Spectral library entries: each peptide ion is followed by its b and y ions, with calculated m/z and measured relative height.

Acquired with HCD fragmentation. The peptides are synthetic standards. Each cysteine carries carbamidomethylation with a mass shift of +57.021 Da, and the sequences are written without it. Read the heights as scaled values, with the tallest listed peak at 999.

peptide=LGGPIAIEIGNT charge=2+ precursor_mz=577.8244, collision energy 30
* 120.066: I = 609 "y1"
* 171.113: I = 210 "b2"
* 228.134: I = 200 "b3"
* 234.108: I = 240 "y2"
* 291.130: I = 170 "y3"
* 325.187: I = 430 "b4"
* 404.214: I = 260 "y4"
* 438.271: I = 290 "b5"
* 509.308: I = 999 "b6"
* 533.257: I = 320 "y5"
* 622.392: I = 320 "b7"
* 646.341: I = 80 "y6"
* 751.435: I = 380 "b8"
* 921.540: I = 70 "b10"

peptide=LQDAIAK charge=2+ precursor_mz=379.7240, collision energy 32
* 147.113: I = 390 "y1"
* 218.150: I = 999 "y2"
* 242.150: I = 180 "b2"
* 331.234: I = 280 "y3"
* 357.177: I = 80 "b3"
* 402.271: I = 320 "y4"
* 428.214: I = 200 "b4"
* 517.298: I = 839 "y5"
* 541.298: I = 20 "b5"
* 645.357: I = 549 "y6"

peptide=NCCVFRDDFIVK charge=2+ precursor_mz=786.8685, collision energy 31
* 147.113: I = 679 "y1"
* 246.181: I = 929 "y2"
* 275.081: I = 180 "b2"
* 359.265: I = 110 "y3"
* 435.112: I = 100 "b3"
* 506.334: I = 290 "y4"
* 534.205: I = 549 "b8²⁺"
* 607.740: I = 490 "b9²⁺"
* 621.361: I = 110 "y5"
* 649.832: I = 30 "y10²⁺"
* 664.282: I = 100 "b10²⁺"
* 729.847: I = 90 "y11²⁺"
* 736.388: I = 40 "y6"
* 837.349: I = 70 "b6"
* 892.489: I = 40 "y7"
* 952.376: I = 180 "b7"
* 1039.557: I = 90 "y8"
* 1067.403: I = 789 "b8"
* 1138.625: I = 40 "y9"
* 1214.472: I = 879 "b9"
* 1298.656: I = 140 "y10"
* 1327.556: I = 999 "b10"
* 1426.624: I = 549 "b11"

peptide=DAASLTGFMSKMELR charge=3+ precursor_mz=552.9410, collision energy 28
* 175.119: I = 50 "y1"
* 187.071: I = 659 "b2"
* 258.108: I = 190 "b3"
* 288.203: I = 140 "y2"
* 345.140: I = 60 "b4"
* 382.210: I = 10 "y6²⁺"
* 417.246: I = 50 "y3"
* 447.730: I = 30 "y7²⁺"
* 521.265: I = 50 "y8²⁺"
* 548.286: I = 70 "y4"
* 549.775: I = 260 "y9²⁺"
* 600.299: I = 749 "y10²⁺"
* 656.841: I = 410 "y11²⁺"
* 676.381: I = 40 "y5"
* 700.357: I = 999 "y12²⁺"
* 735.876: I = 999 "y13²⁺"
* 763.413: I = 120 "y6"
* 894.454: I = 90 "y7"
* 1041.522: I = 30 "y8"
* 1098.543: I = 80 "y9"
* 1199.591: I = 50 "y10"

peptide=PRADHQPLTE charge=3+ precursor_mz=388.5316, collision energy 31
* 148.060: I = 350 "y1"
* 249.108: I = 110 "y2"
* 254.161: I = 10 "b2"
* 289.146: I = 70 "b5²⁺"
* 353.175: I = 999 "b6²⁺"
* 401.701: I = 310 "b7²⁺"
* 440.225: I = 130 "b4"
* 458.243: I = 90 "b8²⁺"
* 459.245: I = 20 "y4"
* 577.284: I = 300 "b5"
* 705.343: I = 420 "b6"

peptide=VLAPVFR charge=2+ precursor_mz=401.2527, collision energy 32
* 175.119: I = 569 "y1"
* 213.160: I = 549 "b2"
* 259.658: I = 370 "y4²⁺"
* 284.197: I = 40 "b3"
* 295.176: I = 30 "y5²⁺"
* 322.187: I = 130 "y2"
* 421.256: I = 150 "y3"
* 518.309: I = 799 "y4"
* 589.346: I = 999 "y5"
* 702.430: I = 270 "y6"

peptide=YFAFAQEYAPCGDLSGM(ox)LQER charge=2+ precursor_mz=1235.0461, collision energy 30
* 175.119: I = 90 "y1"
* 304.162: I = 70 "y2"
* 311.139: I = 310 "b2"
* 382.176: I = 480 "b3"
* 432.220: I = 80 "y3"
* 529.245: I = 80 "b4"
* 545.304: I = 80 "y4"
* 600.282: I = 110 "b5"
* 689.808: I = 70 "y12²⁺"
* 725.327: I = 20 "y13²⁺"
* 728.340: I = 90 "b6"
* 749.361: I = 110 "y6"
* 836.393: I = 130 "y7"
* 857.383: I = 140 "b7"
* 935.409: I = 10 "y16²⁺"
* 949.477: I = 150 "y8"
* 1020.446: I = 60 "b8"
* 1064.504: I = 40 "y9"
* 1091.483: I = 40 "b9"
* 1121.526: I = 70 "y10"
* 1281.556: I = 40 "y11"
* 1378.609: I = 999 "y12"
* 1449.646: I = 290 "y13"
* 1612.709: I = 120 "y14"
* 1741.752: I = 40 "y15"

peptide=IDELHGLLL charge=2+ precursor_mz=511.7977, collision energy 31
* 132.102: I = 440 "y1"
* 229.118: I = 150 "b2"
* 245.186: I = 180 "y2"
* 358.161: I = 80 "b3"
* 552.350: I = 80 "y5"
* 608.304: I = 60 "b5"
* 665.325: I = 450 "b6"
* 778.409: I = 999 "b7"
* 794.477: I = 120 "y7"
* 891.493: I = 230 "b8"
* 909.504: I = 140 "y8"